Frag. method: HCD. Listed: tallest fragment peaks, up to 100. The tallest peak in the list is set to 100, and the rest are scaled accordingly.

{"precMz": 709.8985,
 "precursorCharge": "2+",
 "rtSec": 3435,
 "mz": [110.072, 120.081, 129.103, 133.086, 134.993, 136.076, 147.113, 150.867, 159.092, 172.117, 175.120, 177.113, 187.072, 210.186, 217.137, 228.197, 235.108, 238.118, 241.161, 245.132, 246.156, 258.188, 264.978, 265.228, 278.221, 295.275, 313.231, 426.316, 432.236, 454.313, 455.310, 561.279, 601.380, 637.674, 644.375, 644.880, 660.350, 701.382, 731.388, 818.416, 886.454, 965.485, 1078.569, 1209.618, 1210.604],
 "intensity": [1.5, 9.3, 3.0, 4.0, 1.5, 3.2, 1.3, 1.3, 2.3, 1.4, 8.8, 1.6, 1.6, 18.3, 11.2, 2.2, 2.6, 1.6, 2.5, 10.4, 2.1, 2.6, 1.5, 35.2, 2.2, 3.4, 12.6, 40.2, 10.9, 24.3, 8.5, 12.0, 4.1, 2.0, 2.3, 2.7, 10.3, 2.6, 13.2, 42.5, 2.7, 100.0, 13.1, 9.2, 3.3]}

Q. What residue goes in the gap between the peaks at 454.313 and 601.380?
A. Gap of 147.067 observed, consistent with residue mass 147.068 for phenylalanine (F).

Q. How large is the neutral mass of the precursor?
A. Evaluating 2 × (m/z − 1.00728) gives 1417.782 Da.

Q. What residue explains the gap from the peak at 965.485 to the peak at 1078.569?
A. The step is 113.084; leucine or isoleucine (L/I) has residue mass 113.084 and matches it.

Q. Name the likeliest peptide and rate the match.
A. ARLLFSAVEWAR (very high)

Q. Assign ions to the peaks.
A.
y_1	175.120
y_2	246.156
y_3	432.236
y_4	561.279
y_5	660.350
y_6	731.388
y_7	818.416
y_8	965.485
y_9	1078.569
b_4	454.313
b_5	601.380
a_4	426.316
precursor-NH3 2+	701.382
int FS	235.108
imm(F)	120.081
imm(W)	159.092

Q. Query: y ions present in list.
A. y1, y2, y3, y4, y5, y6, y7, y8 and y9.

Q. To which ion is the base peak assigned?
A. The signal at m/z 965.485 is annotated y_8: the last 8 residues (FSAVEWAR), charge 1+.

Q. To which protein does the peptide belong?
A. COUP transcription factor 1 (NR2F1, P10589), residues 224 to 235.

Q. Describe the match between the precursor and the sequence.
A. Taking 709.8988 as the calculated m/z, the error equals -0.4 ppm.